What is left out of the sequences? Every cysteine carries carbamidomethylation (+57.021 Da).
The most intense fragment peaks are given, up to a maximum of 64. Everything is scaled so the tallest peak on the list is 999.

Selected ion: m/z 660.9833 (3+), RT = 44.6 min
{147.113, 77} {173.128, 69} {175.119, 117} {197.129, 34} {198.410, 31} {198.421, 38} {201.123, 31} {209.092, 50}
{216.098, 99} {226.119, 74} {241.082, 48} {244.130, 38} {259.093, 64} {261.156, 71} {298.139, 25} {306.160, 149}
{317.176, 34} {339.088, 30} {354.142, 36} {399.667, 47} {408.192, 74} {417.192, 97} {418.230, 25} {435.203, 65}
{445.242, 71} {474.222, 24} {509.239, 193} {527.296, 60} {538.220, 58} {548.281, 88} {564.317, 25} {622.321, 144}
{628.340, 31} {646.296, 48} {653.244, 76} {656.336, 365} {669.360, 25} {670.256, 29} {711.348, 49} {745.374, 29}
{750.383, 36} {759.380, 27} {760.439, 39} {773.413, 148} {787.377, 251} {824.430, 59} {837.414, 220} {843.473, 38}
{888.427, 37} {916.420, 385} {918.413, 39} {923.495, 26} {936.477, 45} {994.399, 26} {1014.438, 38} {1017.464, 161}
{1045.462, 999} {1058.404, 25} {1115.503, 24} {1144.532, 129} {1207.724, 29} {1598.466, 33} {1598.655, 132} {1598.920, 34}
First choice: RQLEEMEEVSQITM(+15.99)NK
Confidence: very high
Modified residues: oxidation on M14 | Error: -0.6 ppm | Explained intensity: 66% | Backbone bonds with an ion: 12 of 15 | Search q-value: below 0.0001 | Residues whose order the peaks leave open: R1-E4
Fragment assignments: 147.113 (y1) | 216.098 (SQ internal) | 241.082 (EE-H2O internal) | 244.130 (y2-NH3) | 259.093 (EE internal) | 261.156 (y2) | 408.192 (y3) | 445.242 (y4-CH4SO) | 509.239 (y4) | 527.296 (b4) | 622.321 (y5) | 628.340 (a5) | 656.336 (b5) | 750.383 (y6) | 759.380 (a6) | 773.413 (y7-CH4SO) | 787.377 (b6) | 837.414 (y7) | 888.427 (a7) | 916.420 (b7) | 936.477 (y8) | 1017.464 (a8) | 1045.462 (b8) | 1144.532 (b9)

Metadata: Sample from Schistosoma mansoni. Sample details: material: esophageal fragment; time: adult, 45 days after mouse infection. enzyme=trypsin.